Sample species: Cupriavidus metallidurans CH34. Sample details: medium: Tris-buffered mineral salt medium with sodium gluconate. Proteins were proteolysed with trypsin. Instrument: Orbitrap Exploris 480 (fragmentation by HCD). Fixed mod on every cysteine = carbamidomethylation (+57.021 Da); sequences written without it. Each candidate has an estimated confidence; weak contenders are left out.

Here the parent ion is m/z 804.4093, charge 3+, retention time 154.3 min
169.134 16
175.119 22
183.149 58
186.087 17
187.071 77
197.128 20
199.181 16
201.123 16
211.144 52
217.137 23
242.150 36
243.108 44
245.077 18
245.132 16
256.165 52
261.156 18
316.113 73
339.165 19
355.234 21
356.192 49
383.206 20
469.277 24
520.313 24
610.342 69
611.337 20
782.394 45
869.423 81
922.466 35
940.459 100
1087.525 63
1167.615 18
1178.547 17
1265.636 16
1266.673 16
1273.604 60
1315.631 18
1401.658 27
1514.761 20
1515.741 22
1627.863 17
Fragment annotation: y1 (175.119) | b2 (187.071) | int QL (242.150) | int NQ (243.108) | int DE (245.077) | b3 (316.113) | int QLL (355.234) | int INQ (356.192) | int INQL (469.277) | y6 (610.342) | y8 (782.394) | y9 (869.423) | y10 (940.459) | y11 (1087.525) | y12 (1273.604) | y13 (1401.658) | y14 (1514.761)
Peptide: ADEINQLLLQWFASGDGGLHAR
Est. probability: 99%
Modified residues: none
Precursor mass error: +1.3 ppm
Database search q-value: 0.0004
Organism: Cupriavidus metallidurans
Neutral mass: 2410.206 Da